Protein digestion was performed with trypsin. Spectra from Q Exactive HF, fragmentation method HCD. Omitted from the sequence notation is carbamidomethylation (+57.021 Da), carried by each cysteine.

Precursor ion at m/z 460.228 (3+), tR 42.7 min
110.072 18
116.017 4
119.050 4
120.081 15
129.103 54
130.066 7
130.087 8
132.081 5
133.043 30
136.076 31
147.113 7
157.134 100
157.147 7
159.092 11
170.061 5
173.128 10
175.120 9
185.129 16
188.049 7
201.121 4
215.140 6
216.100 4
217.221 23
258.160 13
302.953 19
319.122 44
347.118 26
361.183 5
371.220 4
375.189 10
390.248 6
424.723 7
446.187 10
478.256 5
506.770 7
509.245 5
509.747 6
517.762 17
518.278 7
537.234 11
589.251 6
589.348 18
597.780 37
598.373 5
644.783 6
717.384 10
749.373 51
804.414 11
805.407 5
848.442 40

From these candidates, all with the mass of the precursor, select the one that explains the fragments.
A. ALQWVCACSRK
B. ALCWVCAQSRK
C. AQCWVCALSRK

The peptide is ALCWVCAQSRK (B).

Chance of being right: 0.99
Fragment ions: y1-H2O at 129.103, y1-NH3 at 130.087, Imm-C(cam) at 133.043, y1 at 147.113, a2 at 157.134, Imm-W at 159.092, b2 at 185.129, internal QS at 216.100, internal CW-CO at 319.122, internal CW at 347.118, y6++ at 375.189, y3 at 390.248, y7++ at 424.723, internal CWV at 446.187, y8-NH3++ at 509.245, y8-NH3++ iso1 at 509.747, y8++ at 517.762, y5 at 589.348, y9++ at 597.780, y6 at 749.373, y7 at 848.442